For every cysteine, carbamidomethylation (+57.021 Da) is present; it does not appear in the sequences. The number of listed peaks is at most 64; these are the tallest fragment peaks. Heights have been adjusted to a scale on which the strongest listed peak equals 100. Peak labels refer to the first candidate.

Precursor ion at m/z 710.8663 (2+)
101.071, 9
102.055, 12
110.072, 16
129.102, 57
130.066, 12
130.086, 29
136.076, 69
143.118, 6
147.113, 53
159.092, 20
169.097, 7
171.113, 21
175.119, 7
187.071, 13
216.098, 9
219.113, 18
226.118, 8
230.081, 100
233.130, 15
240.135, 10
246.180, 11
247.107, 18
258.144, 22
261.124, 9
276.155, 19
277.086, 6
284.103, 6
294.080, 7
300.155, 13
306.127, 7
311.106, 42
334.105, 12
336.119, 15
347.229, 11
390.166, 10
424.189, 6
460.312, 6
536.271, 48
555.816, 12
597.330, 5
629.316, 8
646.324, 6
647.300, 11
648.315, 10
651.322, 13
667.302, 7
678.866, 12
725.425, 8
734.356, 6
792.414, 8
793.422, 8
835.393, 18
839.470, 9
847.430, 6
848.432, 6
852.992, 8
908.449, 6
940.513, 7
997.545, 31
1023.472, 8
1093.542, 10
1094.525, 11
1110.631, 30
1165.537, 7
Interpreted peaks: 147.11 -> y1; 246.18 -> y2; 347.23 -> y3; 460.31 -> y4; 725.43 -> y6; 839.47 -> y7; 940.51 -> y8; 997.55 -> y9; 1110.63 -> y10; 555.82 -> y10²⁺; 311.11 -> b2; 424.19 -> b3; 129.10 -> y1-H2O; 130.09 -> y1-NH3; 247.11 -> b2-CH4SO; 678.87 -> prec-CH4SO²⁺; 101.07 -> immonium Q; 110.07 -> immonium H; 136.08 -> immonium Y
Candidate peptides:
  YM[Oxidation]LGTNHQLTVK (prob. 99%)
PTMs: oxidation on M2 | Molecular formula: C62H101N17O19S | Error: +0.0 ppm | Share of listed intensity explained: 42% | Bond coverage: 9 of 11 | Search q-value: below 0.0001

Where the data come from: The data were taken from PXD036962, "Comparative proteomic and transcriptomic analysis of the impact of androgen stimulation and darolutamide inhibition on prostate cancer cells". Taxonomy: Homo sapiens. Conditions of this sample: strain: VCaP; material: prostate cancer cell line. Proteins were digested with trypsin. Spectra from Q Exactive Plus, fragmentation method HCD.